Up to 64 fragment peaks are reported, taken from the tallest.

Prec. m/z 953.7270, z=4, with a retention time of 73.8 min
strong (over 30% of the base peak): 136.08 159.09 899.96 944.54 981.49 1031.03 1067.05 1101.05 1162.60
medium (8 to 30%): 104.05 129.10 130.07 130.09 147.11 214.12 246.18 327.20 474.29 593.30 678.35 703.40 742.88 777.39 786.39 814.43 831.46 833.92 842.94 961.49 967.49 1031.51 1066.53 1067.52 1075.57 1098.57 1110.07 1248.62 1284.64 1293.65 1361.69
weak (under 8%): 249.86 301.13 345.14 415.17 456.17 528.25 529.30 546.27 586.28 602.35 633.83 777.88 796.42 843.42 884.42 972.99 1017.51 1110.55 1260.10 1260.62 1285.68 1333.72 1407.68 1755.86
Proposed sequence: VNLLYSRDHSVAESLNYVASWNMSMLQTQDLVK [99%]
Modifications: none
Share of listed intensity explained: 77%
Bonds covered: 24 of 32
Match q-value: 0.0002
Species: Homo sapiens
Annotation:
immonium M: 104.05
y(1)-H2O: 129.10
y(1)-NH3: 130.09
immonium Y: 136.08
y(1): 147.11
immonium W: 159.09
b(2): 214.12
y(2): 246.18
internal WN: 301.13
b(3): 327.20
internal TQD: 345.14
y(4): 474.29
b(10)^2: 593.30
y(5): 602.35
b(11)-H2O^2: 633.83
b(12)^2: 678.35
y(6): 703.40
b(13)^2: 742.88
b(14)-H2O^2: 777.39
b(14)-NH3^2: 777.88
b(14)^2: 786.39
y(7)-NH3: 814.43
y(7): 831.46
b(15)-H2O^2: 833.92
b(15)^2: 842.94
b(16)^2: 899.96
y(8): 944.54
b(17)-NH3^2: 972.99
b(17)^2: 981.49
b(18)^2: 1031.03
b(19)^2: 1066.53
y(9): 1075.57
b(9): 1098.57
b(20)-H2O^2: 1101.05
b(20)^2: 1110.07
y(10): 1162.60
b(22)^2: 1260.10
y(11): 1293.65
y(12): 1407.68

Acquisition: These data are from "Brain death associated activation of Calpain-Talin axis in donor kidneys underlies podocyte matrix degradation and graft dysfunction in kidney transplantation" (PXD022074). organism=Homo sapiens. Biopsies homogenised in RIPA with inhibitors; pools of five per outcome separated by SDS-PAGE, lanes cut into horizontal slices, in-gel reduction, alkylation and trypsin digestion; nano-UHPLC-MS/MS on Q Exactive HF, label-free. Sample details: run type: fraction series; material: kidney cortex biopsy, pooled; fraction: gel slice 17. The enzyme used for digestion was trypsin. Mass spectrometer used: Q Exactive HF.